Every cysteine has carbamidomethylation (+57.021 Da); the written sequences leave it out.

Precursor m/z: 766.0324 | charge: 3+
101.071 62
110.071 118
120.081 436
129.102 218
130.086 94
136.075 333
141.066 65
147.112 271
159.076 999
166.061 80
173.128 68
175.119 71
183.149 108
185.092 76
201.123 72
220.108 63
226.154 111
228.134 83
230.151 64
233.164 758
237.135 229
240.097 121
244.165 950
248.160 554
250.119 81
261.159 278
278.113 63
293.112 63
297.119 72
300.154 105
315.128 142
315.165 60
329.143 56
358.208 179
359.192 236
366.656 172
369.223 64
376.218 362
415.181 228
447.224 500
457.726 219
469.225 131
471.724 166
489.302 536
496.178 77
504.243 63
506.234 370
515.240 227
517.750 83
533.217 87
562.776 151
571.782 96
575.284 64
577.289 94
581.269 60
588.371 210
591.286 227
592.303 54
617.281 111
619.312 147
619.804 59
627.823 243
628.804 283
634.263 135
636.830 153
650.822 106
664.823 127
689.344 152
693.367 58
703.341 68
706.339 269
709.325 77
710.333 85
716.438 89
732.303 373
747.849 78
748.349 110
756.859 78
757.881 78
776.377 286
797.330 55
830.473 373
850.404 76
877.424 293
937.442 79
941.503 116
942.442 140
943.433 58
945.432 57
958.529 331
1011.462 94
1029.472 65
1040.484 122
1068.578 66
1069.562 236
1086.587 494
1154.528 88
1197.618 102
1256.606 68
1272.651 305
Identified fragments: y1 147.112; y2 244.165; y3 359.192; y7 689.344; y8 776.377; y9 877.424; y10 1040.484; y11 1154.528; b2 237.135; b5 617.281; b6 732.303; b6++ 366.656; b7++ 415.181; b8 942.442; b8++ 471.724; b9 1029.472; b9++ 515.240; b10++ 571.782; b11 1256.606; b11++ 628.804; b12++ 710.333; y1-H2O 129.102; y1-NH3 130.086; y2-H2O 226.154; b9-H2O 1011.462; b9-H2O++ 506.234; b10-H2O++ 562.776; b11-H2O++ 619.804; int. SLN 315.165; int. NEHD 496.178; immonium H 110.071; immonium Y 136.075
Interpretation: VHNEHDPISLNYTSGTTADPK
How sure: 99%
Chemical formula: C98H150N28O36
Theoretical neutral mass: 2295.0768 Da
Error: -0.6 ppm
Explained intensity: 35%
Bond coverage: 14 of 20
Measured neutral mass: 2295.075 Da
Residues whose order the peaks leave open: V1-H2, N3-H5, G15-A18

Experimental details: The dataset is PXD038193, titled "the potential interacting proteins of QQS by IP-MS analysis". The sample material stems from Arabidopsis thaliana. Recorded for this sample: material: anthers; time: flower stage 12-15; genotype: wild type; extract: anti-FLAG immunoprecipitation. Proteolysis: trypsin. Spectra were recorded on LTQ using HCD fragmentation.